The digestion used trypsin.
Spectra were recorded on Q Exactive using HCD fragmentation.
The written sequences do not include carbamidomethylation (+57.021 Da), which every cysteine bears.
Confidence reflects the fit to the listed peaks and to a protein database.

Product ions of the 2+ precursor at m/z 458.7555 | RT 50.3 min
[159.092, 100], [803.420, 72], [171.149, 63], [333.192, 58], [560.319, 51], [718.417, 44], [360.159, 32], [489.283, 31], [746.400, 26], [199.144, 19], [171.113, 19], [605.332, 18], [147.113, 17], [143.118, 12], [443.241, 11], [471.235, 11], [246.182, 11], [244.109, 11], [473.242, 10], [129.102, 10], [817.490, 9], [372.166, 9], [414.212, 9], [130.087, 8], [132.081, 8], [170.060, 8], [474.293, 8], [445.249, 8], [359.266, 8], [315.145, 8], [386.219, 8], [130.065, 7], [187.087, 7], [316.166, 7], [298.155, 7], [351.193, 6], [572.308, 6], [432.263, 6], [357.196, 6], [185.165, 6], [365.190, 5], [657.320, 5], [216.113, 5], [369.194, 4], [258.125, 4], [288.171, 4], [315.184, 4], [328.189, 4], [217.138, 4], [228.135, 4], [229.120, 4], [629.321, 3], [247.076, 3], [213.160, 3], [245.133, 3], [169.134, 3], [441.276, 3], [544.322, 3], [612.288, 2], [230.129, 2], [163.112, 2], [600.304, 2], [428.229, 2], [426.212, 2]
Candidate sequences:
  LGWAGVWK - 0.99
PTMs: none | Calculated mass: 915.4967 Da | Share of listed intensity explained: 57% | Bonds covered: 7 of 7 | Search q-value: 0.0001 | Precursor neutral mass: 915.496 Da
Interpreted peaks: y1-H2O = 129.102, y1-NH3 = 130.087, a2 = 143.118, y1 = 147.113, imm. W = 159.092, b2 = 171.113, GW-CO internal = 216.113, AGV internal = 228.135, WA-CO internal = 230.129, GW internal = 244.109, WA internal = 258.125, GWA internal = 315.145, y2-H2O = 315.184, y2-NH3 = 316.166, y2 = 333.192, b3 = 357.196, y6-NH3(2+) = 365.190, GWAG internal = 372.166, WAGV internal = 414.212, b4 = 428.229, y3 = 432.263, y4 = 489.283, y5 = 560.319, y6 = 746.400, y7 = 803.420
Likely also present: VVIMDLVK, charge 2, m/z 458.78; its peaks: b2 = 199.144, y2 = 246.182, y3 = 359.266, y4 = 474.293, y5 = 605.332, y6 = 718.417, y7 = 817.490